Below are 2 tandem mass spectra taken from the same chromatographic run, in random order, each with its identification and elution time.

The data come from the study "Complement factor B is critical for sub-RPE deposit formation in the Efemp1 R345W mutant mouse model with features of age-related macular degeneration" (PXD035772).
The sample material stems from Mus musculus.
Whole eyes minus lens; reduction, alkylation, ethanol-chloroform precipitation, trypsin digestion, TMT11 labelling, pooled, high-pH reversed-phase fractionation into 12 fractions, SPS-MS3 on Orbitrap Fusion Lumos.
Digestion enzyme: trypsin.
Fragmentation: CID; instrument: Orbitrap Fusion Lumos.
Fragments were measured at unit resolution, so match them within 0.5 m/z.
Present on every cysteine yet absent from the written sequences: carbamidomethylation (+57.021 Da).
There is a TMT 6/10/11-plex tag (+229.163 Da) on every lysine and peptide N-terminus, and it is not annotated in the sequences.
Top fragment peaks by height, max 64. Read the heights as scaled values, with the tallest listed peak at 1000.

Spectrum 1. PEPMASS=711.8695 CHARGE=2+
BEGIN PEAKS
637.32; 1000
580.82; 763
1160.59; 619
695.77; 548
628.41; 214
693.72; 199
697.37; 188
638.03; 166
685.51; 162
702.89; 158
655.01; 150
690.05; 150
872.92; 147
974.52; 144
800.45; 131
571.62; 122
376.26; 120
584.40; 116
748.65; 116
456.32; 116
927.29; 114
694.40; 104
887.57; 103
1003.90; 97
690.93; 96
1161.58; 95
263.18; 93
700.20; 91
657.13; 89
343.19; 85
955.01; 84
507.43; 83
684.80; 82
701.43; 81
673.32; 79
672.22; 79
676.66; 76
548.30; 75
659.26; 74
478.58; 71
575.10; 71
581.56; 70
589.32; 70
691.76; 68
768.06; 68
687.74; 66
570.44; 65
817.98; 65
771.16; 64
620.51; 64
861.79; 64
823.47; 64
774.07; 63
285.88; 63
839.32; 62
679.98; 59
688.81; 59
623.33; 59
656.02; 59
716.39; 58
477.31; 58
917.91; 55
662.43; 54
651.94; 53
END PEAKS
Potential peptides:
  IIGATDSSGELM	0.99
Peak identities:
y2: 263.18
y6: 623.33
y8: 839.32
b1: 343.19
b2: 456.32
b4: 584.40
b5: 685.51
b6: 800.45
b7: 887.57
b8: 974.52
b10: 1160.59
precursor-H2O++: 702.89
b10 isotope: 1161.58
Elution time: 165.7 minutes

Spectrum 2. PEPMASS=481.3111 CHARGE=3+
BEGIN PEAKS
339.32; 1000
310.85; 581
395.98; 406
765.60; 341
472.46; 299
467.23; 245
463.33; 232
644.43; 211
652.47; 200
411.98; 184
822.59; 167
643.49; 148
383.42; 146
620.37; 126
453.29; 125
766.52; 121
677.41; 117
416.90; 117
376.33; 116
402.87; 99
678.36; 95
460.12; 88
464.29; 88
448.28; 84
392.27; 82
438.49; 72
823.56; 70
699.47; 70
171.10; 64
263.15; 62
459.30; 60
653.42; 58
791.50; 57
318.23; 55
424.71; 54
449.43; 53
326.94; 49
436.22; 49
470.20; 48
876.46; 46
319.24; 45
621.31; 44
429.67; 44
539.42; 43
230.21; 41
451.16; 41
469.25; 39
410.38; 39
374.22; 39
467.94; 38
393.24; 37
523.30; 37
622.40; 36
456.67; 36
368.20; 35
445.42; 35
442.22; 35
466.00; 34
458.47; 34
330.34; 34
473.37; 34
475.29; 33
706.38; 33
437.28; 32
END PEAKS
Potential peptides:
  PVIILGPM(ox)K	0.95
Peak identities:
y1: 376.33
y2: 523.30
y3: 620.37
y3++: 310.85
y4: 677.41
y4++: 339.32
y5++: 395.98
b3: 539.42
b4: 652.47
b5: 765.60
b5++: 383.42
b6: 822.59
b6++: 411.98
b6-H2O++: 402.87
y3 isotope: 621.31
b4 isotope: 653.42
b5 isotope: 766.52
b6 isotope: 823.56
Elution time: 156.3 minutes